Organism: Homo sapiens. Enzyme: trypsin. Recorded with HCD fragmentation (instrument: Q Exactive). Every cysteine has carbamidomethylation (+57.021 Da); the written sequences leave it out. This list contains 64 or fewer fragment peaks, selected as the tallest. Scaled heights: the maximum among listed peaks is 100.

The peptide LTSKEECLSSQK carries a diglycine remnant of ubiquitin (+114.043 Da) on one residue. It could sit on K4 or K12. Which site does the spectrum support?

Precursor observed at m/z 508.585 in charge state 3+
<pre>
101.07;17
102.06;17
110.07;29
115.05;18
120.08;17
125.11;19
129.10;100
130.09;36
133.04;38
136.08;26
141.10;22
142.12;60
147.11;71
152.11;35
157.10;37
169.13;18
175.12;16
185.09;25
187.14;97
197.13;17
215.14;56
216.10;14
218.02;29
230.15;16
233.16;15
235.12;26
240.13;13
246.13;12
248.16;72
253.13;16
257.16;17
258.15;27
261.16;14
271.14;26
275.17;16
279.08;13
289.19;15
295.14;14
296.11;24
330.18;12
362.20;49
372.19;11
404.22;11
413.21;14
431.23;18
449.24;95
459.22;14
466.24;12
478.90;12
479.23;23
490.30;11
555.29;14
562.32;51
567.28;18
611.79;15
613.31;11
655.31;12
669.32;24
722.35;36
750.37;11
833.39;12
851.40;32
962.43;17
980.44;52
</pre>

Putting the modification on K4 matches y1 at 147.11, y4 at 449.24 and y8 at 980.44; putting it on K12 does not. The modification is placed on K4, which gives LTSK[GG]EECLSSQK.

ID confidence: near certain, 99%
Labelled peaks: 147.11 -> y1, 275.17 -> y2, 362.20 -> y3, 449.24 -> y4, 562.32 -> y5, 722.35 -> y6, 851.40 -> y7, 980.44 -> y8, 611.79 -> y9++, 655.31 -> y10++, 215.14 -> b2, 962.43 -> b7, 129.10 -> y1-H2O, 130.09 -> y1-NH3, 257.16 -> y2-H2O, 258.15 -> y2-NH3, 431.23 -> y4-H2O, 833.39 -> y7-H2O, 197.13 -> b2-H2O, 187.14 -> a2, 216.10 -> int SQ, 330.18 -> int SK[GG], 372.19 -> int K[GG]E, 459.22 -> int SK[GG]E, 101.07 -> imm Q, 102.06 -> imm E, 133.04 -> imm C(cam)